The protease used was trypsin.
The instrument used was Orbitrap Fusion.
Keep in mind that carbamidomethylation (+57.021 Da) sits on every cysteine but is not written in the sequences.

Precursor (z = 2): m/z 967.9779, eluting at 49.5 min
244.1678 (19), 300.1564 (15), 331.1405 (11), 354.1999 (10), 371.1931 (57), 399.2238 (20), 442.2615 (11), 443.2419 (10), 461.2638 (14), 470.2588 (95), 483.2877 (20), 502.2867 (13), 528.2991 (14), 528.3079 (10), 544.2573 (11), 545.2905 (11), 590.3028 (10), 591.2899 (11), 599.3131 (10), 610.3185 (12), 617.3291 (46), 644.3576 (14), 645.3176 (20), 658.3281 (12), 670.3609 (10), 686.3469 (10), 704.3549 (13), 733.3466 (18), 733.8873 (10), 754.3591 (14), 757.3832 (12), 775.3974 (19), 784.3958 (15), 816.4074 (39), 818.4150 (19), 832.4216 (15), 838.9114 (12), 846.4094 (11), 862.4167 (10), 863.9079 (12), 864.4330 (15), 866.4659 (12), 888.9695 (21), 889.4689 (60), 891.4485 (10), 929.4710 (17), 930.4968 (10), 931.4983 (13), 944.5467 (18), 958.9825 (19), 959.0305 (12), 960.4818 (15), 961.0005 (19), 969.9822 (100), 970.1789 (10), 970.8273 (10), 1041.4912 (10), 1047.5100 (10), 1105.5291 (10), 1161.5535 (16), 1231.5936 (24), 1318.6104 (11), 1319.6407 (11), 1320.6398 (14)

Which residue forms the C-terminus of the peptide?
Lysine, symbol K.

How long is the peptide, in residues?
19 residues.

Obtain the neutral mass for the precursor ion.
Taking the proton mass 1.00728 off the m/z and then multiplying by 2 gives 1933.941 Da.

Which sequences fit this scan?
* ADIAVFSAGGDTSLEWAPK [99%]

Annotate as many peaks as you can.
b5 470.2588 | b4 371.1931 | b6 617.3291 | y12 1231.5936 | int. DIAV 399.2238 | y16++ 818.4150 | y2 244.1678 | prec-H2O++ 958.9825 | b8 775.3974 | y14++ 733.3466 | b3 300.1564 | b9 832.4216 | y8 931.4983 | b7 704.3549 | b8-H2O 757.3832 | y13 1318.6104 | b6-H2O 599.3131 | b12 1105.5291 | b7-H2O 686.3469

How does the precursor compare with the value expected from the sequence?
The theoretical m/z is 967.9784, which gives an error of -0.5 ppm.